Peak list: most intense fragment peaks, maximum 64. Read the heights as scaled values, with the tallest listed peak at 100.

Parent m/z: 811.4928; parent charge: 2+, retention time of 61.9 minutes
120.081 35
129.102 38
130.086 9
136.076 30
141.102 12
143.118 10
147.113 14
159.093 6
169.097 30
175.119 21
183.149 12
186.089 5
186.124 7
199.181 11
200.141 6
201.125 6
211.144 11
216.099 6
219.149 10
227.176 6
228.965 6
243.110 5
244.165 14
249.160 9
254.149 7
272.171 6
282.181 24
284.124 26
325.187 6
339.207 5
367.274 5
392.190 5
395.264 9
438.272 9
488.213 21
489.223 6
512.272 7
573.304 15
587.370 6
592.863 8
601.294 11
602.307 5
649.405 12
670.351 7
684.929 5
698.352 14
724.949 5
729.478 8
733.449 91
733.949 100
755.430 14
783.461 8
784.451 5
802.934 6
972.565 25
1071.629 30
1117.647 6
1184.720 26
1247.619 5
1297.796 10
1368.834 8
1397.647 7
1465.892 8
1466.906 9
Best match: GVPALLINEKWLIR (prob. 99%)
Mods: none
Elemental formula: C77H128N20O18
Observed mass: 1620.971 Da
Order not fixed by the main ion series: G1-V2, I7-K10, W11-I13
Peak identities: 129.102 -> a2; 159.093 -> W immonium; 175.119 -> y1; 254.149 -> b3; 282.181 -> internal PAL; 325.187 -> b4; 395.264 -> internal PALL; 438.272 -> b5; 587.370 -> y4; 592.863 -> y9++; 649.405 -> y10++; 684.929 -> y11++; 733.449 -> y12++; 733.949 -> y12++ M+1; 1071.629 -> y8; 1184.720 -> y9; 1297.796 -> y10; 1368.834 -> y11; 1465.892 -> y12; 1466.906 -> y12 M+1

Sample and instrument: Sample details: organism: Metallosphaera javensis and Candidatus Micrarchaeota ARM-1; material: whole cells; treatment: co-culture with symbiont ARM-1. Enzymatic digestion was performed using trypsin. How were the spectra acquired? On Orbitrap Exploris 480, using HCD.